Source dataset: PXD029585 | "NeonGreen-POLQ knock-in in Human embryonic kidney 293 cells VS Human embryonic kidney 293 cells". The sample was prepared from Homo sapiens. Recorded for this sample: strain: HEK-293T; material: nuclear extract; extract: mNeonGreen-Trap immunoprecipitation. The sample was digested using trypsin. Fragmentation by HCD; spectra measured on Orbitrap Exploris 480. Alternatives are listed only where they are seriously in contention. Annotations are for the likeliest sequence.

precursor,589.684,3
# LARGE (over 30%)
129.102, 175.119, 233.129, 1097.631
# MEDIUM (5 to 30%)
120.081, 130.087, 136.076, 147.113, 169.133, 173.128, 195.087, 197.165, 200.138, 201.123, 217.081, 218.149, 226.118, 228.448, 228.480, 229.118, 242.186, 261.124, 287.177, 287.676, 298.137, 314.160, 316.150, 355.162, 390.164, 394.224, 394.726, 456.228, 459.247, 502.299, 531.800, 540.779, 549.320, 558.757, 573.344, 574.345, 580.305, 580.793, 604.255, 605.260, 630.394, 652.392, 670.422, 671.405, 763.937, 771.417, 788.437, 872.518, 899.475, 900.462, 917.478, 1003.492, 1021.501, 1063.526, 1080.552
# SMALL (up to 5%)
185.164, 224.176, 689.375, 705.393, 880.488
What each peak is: 147.113 y1; 218.149 y2; 502.299 y5; 630.394 y6; 872.518 y8; 1097.631 y10; 549.320 y10^2; 242.186 b2; 670.422 b6; 129.102 y1-18; 130.087 y1-17; 200.138 y2-18; 201.123 y2-17; 705.393 y13-17^2; 224.176 b2-18; 298.137 internal VES-18; 316.150 internal VES; 355.162 internal PQE
Leading candidate: KLVESLPQEIKANVAK
ID confidence: 0.90
Modifications: none | Elemental formula: C79H139N21O24 | Theoretical neutral mass: 1766.0302 Da | Matched intensity: 38% | Bonds covered: 7 of 15 | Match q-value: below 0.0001 | From protein: Large ribosomal subunit protein bL12m (MRPL12, P52815) | Location: 163-178 | Residues whose order the peaks leave open: K1-L2, V3-L6, P7-Q8, E9-I10, A12-V14